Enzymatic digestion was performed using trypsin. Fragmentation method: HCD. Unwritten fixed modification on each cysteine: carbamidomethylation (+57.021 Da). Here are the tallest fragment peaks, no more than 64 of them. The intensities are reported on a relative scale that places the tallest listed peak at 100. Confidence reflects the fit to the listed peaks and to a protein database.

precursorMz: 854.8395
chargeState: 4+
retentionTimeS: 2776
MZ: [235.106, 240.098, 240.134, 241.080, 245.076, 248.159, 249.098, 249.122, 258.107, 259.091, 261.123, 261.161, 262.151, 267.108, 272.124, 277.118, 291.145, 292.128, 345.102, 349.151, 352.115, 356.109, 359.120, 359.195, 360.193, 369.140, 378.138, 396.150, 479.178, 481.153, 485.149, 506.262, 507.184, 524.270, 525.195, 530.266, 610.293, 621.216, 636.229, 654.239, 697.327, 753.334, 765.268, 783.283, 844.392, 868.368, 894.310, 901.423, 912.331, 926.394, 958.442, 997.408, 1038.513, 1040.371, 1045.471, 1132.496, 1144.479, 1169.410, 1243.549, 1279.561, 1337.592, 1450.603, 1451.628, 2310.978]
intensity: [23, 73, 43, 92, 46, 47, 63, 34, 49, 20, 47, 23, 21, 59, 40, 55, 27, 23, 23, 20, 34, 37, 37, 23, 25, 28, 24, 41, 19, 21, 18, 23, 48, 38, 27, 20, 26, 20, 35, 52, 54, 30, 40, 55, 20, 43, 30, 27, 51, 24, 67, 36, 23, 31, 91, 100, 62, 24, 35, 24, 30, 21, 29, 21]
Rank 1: EHEEEEEQEQEEDENPYVFEDNDFETK, probability 99%
Mods: none
Precursor mass error: +0.1 ppm
Bond coverage: 15 of 26
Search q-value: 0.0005
Measured neutral mass: 3415.329 Da
Residues the ladder does not order: E1-H2, Q10-Y17, N22-D23, F24-E25, T26-K27
Annotation: 248.159 y2 | 249.098 b2-H2O | 267.108 b2 | 345.102 int. DND | 359.120 int. DEN | 359.195 y3-H2O | 360.193 int. PYV | 378.138 b3-H2O | 396.150 b3 | 506.262 y4-H2O | 507.184 b4-H2O | 524.270 y4 | 525.195 b4 | 636.229 b5-H2O | 654.239 b5 | 753.334 y6 | 765.268 b6-H2O | 783.283 b6 | 868.368 y7 | 894.310 b7-H2O | 912.331 b7 | 997.408 y8 | 1040.371 b8 | 1144.479 y9 | 1169.410 b9 | 1243.549 y10
Likely also present: GSLGGGFSSGGFSGGSFSR, charge 2, m/z 854.39; its peaks: 262.151 y2 | 610.293 y6 | 697.327 y7 | 844.392 y8 | 958.442 y10 | 1045.471 y11 | 1132.496 y12 | 1279.561 y13